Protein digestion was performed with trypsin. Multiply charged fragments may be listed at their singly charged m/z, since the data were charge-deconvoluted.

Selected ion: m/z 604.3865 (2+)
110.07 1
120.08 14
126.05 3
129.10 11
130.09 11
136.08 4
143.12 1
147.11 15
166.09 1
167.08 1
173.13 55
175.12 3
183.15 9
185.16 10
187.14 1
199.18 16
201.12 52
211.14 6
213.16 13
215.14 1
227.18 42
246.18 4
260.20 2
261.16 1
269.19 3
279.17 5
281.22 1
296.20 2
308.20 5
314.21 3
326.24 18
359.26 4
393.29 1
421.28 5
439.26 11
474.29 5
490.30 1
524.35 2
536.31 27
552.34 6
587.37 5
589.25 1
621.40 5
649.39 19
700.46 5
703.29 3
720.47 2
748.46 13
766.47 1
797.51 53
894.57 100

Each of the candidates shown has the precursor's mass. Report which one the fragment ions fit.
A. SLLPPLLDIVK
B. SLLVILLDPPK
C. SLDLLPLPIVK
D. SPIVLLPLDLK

Answer: A (SLLPPLLDIVK).

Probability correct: 99%
Assigned peaks: 129.10: y1-H2O | 130.09: y1-NH3 | 147.11: y1 | 173.13: a2 | 183.15: int LP-CO | 185.16: int IV-CO | 199.18: int LL-CO | 201.12: b2 | 211.14: int LP | 213.16: int IV | 227.18: int LL | 246.18: y2 | 296.20: b3-H2O | 308.20: int LPP | 314.21: b3 | 359.26: y3 | 421.28: int LLPP | 439.26: int PLLD | 474.29: y4 | 490.30: b5-H2O | 536.31: int PPLLD | 552.34: int PLLDI | 587.37: y5 | 621.40: b6 | 649.39: int PPLLDI | 700.46: y6 | 797.51: y7 | 894.57: y8